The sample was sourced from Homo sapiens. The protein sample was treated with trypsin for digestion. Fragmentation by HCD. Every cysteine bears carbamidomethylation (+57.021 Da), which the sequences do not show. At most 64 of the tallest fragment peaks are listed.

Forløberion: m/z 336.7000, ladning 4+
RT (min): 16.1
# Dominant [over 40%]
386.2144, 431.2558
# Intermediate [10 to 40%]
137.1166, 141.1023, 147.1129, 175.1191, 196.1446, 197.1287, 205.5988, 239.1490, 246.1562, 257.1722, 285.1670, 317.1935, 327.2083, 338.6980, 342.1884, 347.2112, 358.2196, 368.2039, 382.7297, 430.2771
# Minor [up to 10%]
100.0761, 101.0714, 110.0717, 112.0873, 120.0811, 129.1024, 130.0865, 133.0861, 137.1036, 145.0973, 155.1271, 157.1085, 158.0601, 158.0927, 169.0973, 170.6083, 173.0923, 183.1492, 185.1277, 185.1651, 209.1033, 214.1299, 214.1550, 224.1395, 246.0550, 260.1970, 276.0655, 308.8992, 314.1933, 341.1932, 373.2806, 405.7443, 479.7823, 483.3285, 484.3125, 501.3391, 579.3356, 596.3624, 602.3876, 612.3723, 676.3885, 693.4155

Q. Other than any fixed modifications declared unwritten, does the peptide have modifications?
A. Modifications to report: none.

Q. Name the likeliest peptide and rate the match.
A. RGATPPAPPRAPR (confidence 90%)

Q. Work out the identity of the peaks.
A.
| m/z | ion |
|---|---|
| 112.0873 | R-NH3 immonium |
| 141.1023 | internal-PA-CO |
| 145.0973 | internal-AT-CO |
| 157.1085 | y1-H2O+ |
| 158.0927 | y1-NH3+ |
| 169.0973 | internal-PA |
| 173.0923 | internal-AT |
| 175.1191 | y1+ |
| 214.1299 | b2+ |
| 257.1722 | a3+ |
| 285.1670 | b3+ |
| 338.6980 | y6-NH3++ |
| 347.2112 | y6++ |
| 358.2196 | a4+ |
| 368.2039 | b4-H2O+ |
| 382.7297 | y7++ |
| 386.2144 | b4+ |
| 431.2558 | y8++ |
| 479.7823 | y9++ |
| 579.3356 | y5-NH3+ |
| 596.3624 | y5+ |
| 676.3885 | y6-NH3+ |
| 693.4155 | y6+ |

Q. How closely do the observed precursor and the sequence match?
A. The calculated m/z comes out at 336.6968, for an error of +9.4 ppm.

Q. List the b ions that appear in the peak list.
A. b2, b3 and b4.

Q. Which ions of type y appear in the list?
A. y1, y5, y6, y7, y8 and y9.

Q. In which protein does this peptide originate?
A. Sterile alpha motif domain-containing protein 1 (SAMD1, Q6SPF0), residues 104 to 116.